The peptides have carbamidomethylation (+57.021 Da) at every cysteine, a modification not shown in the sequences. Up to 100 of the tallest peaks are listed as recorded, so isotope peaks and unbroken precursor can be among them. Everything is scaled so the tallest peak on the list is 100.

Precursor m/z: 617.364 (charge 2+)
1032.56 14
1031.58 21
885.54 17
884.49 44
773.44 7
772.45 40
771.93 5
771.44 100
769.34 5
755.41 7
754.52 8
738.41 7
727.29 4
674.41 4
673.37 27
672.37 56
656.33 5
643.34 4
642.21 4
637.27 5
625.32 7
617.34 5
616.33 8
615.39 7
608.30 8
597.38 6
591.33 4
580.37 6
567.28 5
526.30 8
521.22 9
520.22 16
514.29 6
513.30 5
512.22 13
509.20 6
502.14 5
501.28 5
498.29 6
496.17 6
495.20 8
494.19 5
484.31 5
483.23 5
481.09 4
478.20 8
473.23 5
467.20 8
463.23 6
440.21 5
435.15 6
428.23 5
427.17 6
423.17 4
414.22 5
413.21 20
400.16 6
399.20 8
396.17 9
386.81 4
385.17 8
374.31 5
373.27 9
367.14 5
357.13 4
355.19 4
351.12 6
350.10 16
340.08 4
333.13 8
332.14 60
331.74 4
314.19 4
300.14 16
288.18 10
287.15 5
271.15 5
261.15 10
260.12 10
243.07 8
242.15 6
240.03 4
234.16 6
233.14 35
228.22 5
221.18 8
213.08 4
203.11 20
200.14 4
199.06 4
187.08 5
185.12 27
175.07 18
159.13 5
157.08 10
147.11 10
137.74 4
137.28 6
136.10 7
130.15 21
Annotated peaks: [(147.11, "y1"), (175.07, "a2"), (185.12, "b2-H2O"), (203.11, "b2"), (242.15, "y2-H2O"), (243.07, "y2-NH3"), (260.12, "y2"), (332.14, "b3-H2O"), (350.10, "b3"), (351.12, "b3 13C"), (355.19, "y3-H2O"), (373.27, "y3"), (435.15, "a4"), (463.23, "b4"), (501.28, "y4"), (591.33, "a6"), (608.30, "prec-H2O++"), (672.37, "y6"), (673.37, "y6 13C"), (771.44, "y7"), (884.49, "y8"), (885.54, "y8 13C"), (1031.58, "y9"), (1032.56, "y9 13C")]
Likeliest peptide: TTFIVGNQLLK, very high, 99%
PTMs: none | Calculated mass: 1232.7129 Da | Intensity explained: 47% | Cleavages seen: 8 of 10 | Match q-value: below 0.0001 | Protein's organism: Trichodesmium erythraeum | Order not fixed by the main ion series: G6-N7

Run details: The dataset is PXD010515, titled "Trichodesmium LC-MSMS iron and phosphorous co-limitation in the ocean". Sample source (organism): Trichodesmium erythraeum IMS101. Conditions of this sample: strain: IMS101. Digestion: trypsin. The peptides were measured on Orbitrap Fusion. Fragments were measured at unit resolution, so match them within 0.5 m/z.